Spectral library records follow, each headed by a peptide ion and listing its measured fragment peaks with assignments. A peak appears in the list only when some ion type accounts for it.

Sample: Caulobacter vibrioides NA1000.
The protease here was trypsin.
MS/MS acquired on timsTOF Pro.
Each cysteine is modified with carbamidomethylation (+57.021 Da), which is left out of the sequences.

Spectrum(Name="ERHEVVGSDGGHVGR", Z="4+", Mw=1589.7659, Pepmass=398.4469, masses=np.array([232.137,269.122,286.147,294.169,331.211,349.169,366.695,375.697,392.689,395.215,405.198,421.194,423.210,468.266,524.257,525.290,534.236,552.250,582.307,623.324,651.317,697.335,823.391,841.397]), heights=np.array([2153,2863,3083,642,7768,1047,752,1470,633,1816,3488,1216,7729,1233,2956,1435,1892,9999,6703,1605,2129,2213,726,4138]), ann=["y_2","b_2-17","b_2","RH internal","y_3","y_7^2","b_6-18^2","b_6^2","y_8^2","a_3","b_3-18","y_9^2","b_3","y_4","a_4","y_5","b_4-18","b_4","y_6","a_5","b_5","y_7","y_9-18","y_9"])
Confidence: secure